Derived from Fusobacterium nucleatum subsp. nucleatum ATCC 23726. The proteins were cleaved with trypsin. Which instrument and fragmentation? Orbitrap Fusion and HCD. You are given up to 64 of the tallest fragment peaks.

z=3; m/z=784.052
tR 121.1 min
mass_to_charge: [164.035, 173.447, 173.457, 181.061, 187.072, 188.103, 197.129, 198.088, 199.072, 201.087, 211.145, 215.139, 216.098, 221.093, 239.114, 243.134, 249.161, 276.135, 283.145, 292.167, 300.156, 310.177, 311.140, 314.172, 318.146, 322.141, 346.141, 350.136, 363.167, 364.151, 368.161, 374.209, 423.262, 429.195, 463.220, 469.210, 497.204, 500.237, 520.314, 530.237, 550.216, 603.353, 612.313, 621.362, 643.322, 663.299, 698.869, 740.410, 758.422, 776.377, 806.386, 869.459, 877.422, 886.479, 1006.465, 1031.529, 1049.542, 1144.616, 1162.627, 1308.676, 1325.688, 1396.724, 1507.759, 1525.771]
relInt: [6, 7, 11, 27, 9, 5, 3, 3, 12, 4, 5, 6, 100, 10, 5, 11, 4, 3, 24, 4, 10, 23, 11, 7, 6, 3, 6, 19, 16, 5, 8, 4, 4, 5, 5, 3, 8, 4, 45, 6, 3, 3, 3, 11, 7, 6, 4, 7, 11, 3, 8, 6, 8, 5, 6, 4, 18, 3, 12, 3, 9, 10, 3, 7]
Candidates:
1. SQFYGEIEAYLYQHTPLYK | very strong, 99%
Molecular formula: C112H156N24O32 | Theoretical neutral mass: 2349.1317 Da | Explained intensity: 80% | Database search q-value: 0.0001 | Protein: Major outer membrane protein (HMPREF0397_1003, D5RCR8) | Residues: 261-279 | Order taken from the database: S1-Q2, Y4-I7, Y18-K19
Ions assigned: [(187.072, "GE internal"), (188.103, "a2"), (198.088, "b2-H2O"), (199.072, "b2-NH3"), (201.087, "EA internal"), (211.145, "PL internal"), (215.139, "EI-CO internal"), (216.098, "b2"), (221.093, "YG internal"), (239.114, "HT internal"), (243.134, "EI internal"), (276.135, "QF internal"), (283.145, "FY-CO internal"), (292.167, "y2-H2O"), (300.156, "GEI internal"), (310.177, "y2"), (311.140, "FY internal"), (314.172, "IEA internal"), (346.141, "b3-NH3"), (350.136, "YGE internal"), (363.167, "b3"), (364.151, "EAY internal"), (368.161, "FYG internal"), (374.209, "PLY internal"), (423.262, "y3"), (463.220, "YGEI internal"), (497.204, "FYGE internal"), (520.314, "y4"), (530.237, "YQHT internal"), (603.353, "y5-H2O"), (621.362, "y5"), (698.869, "y11^2"), (740.410, "y6-H2O"), (758.422, "y6"), (869.459, "y7-NH3"), (886.479, "y7"), (1031.529, "y8-H2O"), (1049.542, "y8"), (1144.616, "y9-H2O"), (1162.627, "y9"), (1308.676, "y10-NH3"), (1325.688, "y10"), (1396.724, "y11"), (1507.759, "y12-H2O"), (1525.771, "y12")]